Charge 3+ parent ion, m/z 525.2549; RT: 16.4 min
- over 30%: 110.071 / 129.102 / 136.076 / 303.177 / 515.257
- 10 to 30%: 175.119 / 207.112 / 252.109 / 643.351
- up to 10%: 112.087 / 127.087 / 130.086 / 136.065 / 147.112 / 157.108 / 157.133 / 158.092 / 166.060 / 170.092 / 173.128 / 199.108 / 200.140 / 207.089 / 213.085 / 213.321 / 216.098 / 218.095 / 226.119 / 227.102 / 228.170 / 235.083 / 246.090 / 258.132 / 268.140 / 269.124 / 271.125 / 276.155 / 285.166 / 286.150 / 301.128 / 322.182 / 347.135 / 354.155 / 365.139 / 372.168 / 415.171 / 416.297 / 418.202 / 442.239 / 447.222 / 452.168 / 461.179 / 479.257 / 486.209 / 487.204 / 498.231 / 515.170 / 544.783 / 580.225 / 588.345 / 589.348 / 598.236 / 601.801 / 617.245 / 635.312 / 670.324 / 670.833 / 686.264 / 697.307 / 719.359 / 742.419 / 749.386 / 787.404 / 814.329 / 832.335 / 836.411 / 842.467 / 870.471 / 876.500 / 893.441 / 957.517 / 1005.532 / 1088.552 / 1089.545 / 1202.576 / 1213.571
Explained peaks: 303.177 [y2] | 515.257 [y4] | 110.071 [H immonium] | 136.076 [Y immonium] | 207.112 [a2] | 175.119 [y1] | 252.109 [internal HN] | 643.351 [y5] | 372.168 [b3] | 286.150 [y2-NH3] | 354.155 [b3-H2O] | 447.222 [y11 3+] | 486.209 [b4] | 246.090 [internal NM] | 957.517 [y8] | 601.801 [y10 2+] | 258.132 [y4 2+] | 617.245 [b5] | 418.202 [y3] | 301.128 [internal YH] | 218.095 [internal NM-CO] | 285.166 [y2-H2O] | 742.419 [y6] | 498.231 [y4-NH3] | 832.335 [b7] | 479.257 [y8 2+] | 216.098 [internal SQ] | 686.264 [b6-H2O] | 670.324 [y11 2+] | 814.329 [b7-H2O] | 322.182 [y5 2+] | 415.171 [internal YHN] | 213.085 [internal PD] | 1088.552 [y9] | 461.179 [internal NMSQ] | 544.783 [y9 2+] | 228.170 [internal VK] | 1202.576 [y10] | 870.471 [y7] | 112.087 [R-NH3 immonium] | 157.108 [y1-H2O] | 158.092 [y1-NH3]
Ranked matches: {"AYHNMSQVKPDQR": "very strong, 99%"}
Modifications: none
Formula: C66H104N22O21S
Matched intensity: 67%
Cleavages seen: 11 of 12
Stretches of unproven order: A1-Y2

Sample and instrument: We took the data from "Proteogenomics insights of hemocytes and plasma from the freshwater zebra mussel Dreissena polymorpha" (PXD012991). Species sampled: Dreissena polymorpha. For digestion, trypsin was used. Source instrument: Q Exactive.